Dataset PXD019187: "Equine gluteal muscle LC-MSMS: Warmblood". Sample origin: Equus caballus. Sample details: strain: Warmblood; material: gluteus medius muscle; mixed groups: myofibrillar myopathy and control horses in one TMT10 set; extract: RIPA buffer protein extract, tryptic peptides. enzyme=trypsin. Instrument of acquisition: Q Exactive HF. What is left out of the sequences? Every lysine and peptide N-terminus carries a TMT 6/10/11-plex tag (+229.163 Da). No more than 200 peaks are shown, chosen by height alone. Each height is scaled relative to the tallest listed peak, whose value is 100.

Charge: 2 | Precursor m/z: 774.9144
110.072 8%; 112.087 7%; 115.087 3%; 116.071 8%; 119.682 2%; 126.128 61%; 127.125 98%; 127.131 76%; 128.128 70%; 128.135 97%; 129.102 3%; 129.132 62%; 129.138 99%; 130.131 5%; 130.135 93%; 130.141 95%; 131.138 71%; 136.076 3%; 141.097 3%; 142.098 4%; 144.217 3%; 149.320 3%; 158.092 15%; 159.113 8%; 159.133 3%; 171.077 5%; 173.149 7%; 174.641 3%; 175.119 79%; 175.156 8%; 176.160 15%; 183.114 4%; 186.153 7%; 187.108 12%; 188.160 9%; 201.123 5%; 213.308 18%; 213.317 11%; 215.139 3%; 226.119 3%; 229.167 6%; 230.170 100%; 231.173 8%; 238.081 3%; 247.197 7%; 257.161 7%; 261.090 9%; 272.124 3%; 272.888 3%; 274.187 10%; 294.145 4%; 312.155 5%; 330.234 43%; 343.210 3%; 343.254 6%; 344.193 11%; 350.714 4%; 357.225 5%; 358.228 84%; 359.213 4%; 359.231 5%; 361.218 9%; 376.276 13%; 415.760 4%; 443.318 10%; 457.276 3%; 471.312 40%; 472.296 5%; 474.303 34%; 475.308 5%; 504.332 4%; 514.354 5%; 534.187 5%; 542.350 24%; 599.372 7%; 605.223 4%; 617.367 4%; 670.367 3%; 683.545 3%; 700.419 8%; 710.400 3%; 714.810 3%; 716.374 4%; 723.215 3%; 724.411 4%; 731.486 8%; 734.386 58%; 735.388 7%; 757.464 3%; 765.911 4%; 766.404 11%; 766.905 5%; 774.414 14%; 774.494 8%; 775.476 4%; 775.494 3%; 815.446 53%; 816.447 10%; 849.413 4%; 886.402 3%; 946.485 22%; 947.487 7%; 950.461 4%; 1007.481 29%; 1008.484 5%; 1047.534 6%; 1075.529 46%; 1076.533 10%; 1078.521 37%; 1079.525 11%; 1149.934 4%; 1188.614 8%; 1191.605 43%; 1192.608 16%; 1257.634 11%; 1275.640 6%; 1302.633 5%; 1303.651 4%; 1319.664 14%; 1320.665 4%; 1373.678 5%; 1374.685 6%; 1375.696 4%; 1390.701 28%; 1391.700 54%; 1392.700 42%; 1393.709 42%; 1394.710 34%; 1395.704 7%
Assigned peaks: y1 175.119; y2 274.187; y3 361.218; y4 474.303; y6 734.386; y7 849.413; y8 950.461; y9 1007.481; y10 1078.521; y11 1191.605; b1 358.228; b2 471.312; b3 542.350; b4 599.372; b5 700.419; b6 815.446; b7 946.485; b8 1075.529; b9 1188.614; b10 1275.640; y1-NH3 158.092; y2-NH3 257.161; y3-H2O 343.210; y3-NH3 344.193; y4-NH3 457.276; y6-H2O 716.374; b10-H2O 1257.634; a1 330.234; a2 443.318; a3 514.354; a8 1047.534; p-H2O^2 765.911; p-NH3^2 766.404; int. SV-CO 159.113; int. IS-H2O 183.114; int. SV 187.108; int. IS 201.123; int. ME 261.090; immonium R-NH3 112.087; whole tag 230.170; tag reporter 126.128; tag reporter 127.125; tag reporter 127.131; tag reporter 128.128; tag reporter 128.135; tag reporter 129.132; tag reporter 129.138; tag reporter 130.131; tag reporter 130.135; tag reporter 130.141; tag reporter 131.138; whole tag isotope 231.173; b1 isotope 359.231; y4 isotope 475.308; y6 isotope 735.388; p-NH3^2 isotope 766.905; b6 isotope 816.447; b7 isotope 947.487; y9 isotope 1008.484; b8 isotope 1076.533; y10 isotope 1079.525; y11 isotope 1192.608
Peptide: QLAGTDMEISVR
Match probability: 0.99
Chemical formula: C62[13C]4H114N17[15N]O22S; Monoisotopic mass: 1547.8180 Da; Precursor error: -2.4 ppm; Explained intensity: 77%; Backbone bonds with an ion: 11 of 11; Observed mass: 1547.814 Da